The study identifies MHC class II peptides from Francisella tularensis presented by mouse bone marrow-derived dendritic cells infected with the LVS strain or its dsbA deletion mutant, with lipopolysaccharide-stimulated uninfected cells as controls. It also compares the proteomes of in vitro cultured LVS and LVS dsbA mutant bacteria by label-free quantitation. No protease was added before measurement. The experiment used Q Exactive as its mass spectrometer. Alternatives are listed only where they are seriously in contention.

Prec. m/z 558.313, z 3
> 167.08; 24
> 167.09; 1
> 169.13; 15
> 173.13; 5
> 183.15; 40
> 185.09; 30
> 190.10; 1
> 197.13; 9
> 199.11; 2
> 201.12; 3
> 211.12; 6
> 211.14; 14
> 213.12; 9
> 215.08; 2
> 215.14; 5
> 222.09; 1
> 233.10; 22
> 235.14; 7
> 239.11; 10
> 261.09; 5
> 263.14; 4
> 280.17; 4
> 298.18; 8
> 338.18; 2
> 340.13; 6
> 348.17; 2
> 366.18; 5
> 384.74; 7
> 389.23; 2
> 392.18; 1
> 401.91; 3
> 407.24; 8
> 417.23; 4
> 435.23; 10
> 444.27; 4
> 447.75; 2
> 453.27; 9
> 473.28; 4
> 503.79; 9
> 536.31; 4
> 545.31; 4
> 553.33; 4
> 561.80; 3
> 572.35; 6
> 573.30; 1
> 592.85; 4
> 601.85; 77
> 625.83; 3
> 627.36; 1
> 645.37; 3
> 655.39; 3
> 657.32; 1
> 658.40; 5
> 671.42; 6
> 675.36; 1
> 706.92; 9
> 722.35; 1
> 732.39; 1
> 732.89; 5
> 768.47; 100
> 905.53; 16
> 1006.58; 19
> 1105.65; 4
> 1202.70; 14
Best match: EMPLPVTHPVVRNAL 0.99
Calculated mass: 1671.9130 Da
Bond coverage: 10 of 14
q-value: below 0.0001
Protein: Alpha-2-macroglobulin (A2M, Q7SIH1)
Position in protein: 1148-1162
Species: Bos taurus
Stretches of unproven order: E1-M2, R12-L15
Peak assignments: int PV-CO 169.13 | int VT-CO 173.13 | int PL-CO 183.15 | int PV 197.13 | int VT 201.12 | int TH-CO 211.12 | int PL 211.14 | a2 233.10 | int TH 239.11 | b2 261.09 | int PVT-H2O 280.17 | int PVT 298.18 | int VTH 338.18 | b3-H2O 340.13 | y7^2 384.74 | int PVTH 435.23 | y8^2 453.27 | y4 473.28 | y9^2 503.79 | y10^2 553.33 | y5 572.35 | y11-H2O^2 592.85 | y11^2 601.85 | int PLPVTH 645.37 | y12^2 658.40 | y6 671.42 | y13^2 706.92 | y7 768.47 | y8 905.53 | y9 1006.58 | y10 1105.65 | y11 1202.70